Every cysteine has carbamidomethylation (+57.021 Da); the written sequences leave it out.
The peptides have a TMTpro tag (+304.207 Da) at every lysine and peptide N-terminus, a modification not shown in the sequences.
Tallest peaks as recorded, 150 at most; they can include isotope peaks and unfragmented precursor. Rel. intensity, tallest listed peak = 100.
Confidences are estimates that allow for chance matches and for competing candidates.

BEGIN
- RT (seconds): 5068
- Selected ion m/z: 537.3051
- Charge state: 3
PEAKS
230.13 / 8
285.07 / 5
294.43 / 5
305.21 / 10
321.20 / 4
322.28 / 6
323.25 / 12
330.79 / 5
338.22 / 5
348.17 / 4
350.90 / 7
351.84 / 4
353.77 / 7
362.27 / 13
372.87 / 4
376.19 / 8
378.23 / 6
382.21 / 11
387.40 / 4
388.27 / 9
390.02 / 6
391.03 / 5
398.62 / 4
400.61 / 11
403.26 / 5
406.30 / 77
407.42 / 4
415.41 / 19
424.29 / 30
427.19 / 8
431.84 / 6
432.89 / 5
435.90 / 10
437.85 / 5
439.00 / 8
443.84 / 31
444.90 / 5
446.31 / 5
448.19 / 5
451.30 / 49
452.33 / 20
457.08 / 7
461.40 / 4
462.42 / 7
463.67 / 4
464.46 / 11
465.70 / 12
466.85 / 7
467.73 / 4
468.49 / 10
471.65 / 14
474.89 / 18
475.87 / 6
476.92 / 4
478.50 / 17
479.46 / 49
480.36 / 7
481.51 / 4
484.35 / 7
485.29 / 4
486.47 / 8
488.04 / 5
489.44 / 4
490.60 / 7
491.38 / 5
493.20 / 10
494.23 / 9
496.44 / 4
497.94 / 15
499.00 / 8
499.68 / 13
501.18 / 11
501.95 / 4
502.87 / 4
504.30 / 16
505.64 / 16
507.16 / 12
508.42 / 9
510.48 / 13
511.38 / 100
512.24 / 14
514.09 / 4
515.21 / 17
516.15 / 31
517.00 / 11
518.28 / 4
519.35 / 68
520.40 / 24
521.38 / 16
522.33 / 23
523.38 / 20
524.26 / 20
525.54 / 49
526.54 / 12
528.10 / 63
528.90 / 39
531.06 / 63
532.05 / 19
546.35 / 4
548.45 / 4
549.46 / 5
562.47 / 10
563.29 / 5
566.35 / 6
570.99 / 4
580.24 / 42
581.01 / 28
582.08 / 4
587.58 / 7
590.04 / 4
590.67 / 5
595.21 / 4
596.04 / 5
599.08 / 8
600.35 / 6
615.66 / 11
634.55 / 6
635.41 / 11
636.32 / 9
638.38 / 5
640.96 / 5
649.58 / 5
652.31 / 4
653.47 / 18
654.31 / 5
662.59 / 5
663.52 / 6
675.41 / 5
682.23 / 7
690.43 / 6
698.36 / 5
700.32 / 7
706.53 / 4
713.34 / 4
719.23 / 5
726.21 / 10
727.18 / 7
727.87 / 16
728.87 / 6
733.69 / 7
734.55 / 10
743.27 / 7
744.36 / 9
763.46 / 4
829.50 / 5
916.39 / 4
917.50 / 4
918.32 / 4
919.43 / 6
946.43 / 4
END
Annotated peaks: 406.30 -> b5-H2O++ | 528.10 -> b8-H2O++ | 451.30 -> y1+ | 479.46 -> b7++ | 580.24 -> b9++ | 443.84 -> b6++ | 452.33 -> y1+ isotope | 415.41 -> b5++ | 653.47 -> y3+ | 362.27 -> b1+ | 635.41 -> y3-H2O+ | 829.50 -> b5+ | 654.31 -> y3+ isotope
Match: GPQLEGADSK (0.90)
Molecular formula: C57[13C]14H118N14[15N]4O23
Calculated monoisotopic mass: 1608.8968 Da
Error: -2.1 ppm
Matched intensity: 22%
Bond coverage: 5 of 9
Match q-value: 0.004
Protein: Centrosomal protein of 290 kDa (CEP290, O15078)
Position in protein: 2255-2264
Protein's organism: Homo sapiens

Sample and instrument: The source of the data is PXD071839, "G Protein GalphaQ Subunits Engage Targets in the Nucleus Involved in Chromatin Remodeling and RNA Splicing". Sample species: Homo sapiens. Sample details: strain: HEK293A; material: cells; extract: streptavidin pulldown of biotinylated proteins; multiplexed conditions: Galphaq(Q209L)-TurboID, Galphaq(wild type)-TurboID, TurboID-CaaX control. Peptides were produced with trypsin as the protease. Spectra were acquired by CID fragmentation; the instrument was Orbitrap Fusion. Expect fragment mass errors of up to 0.5 m/z.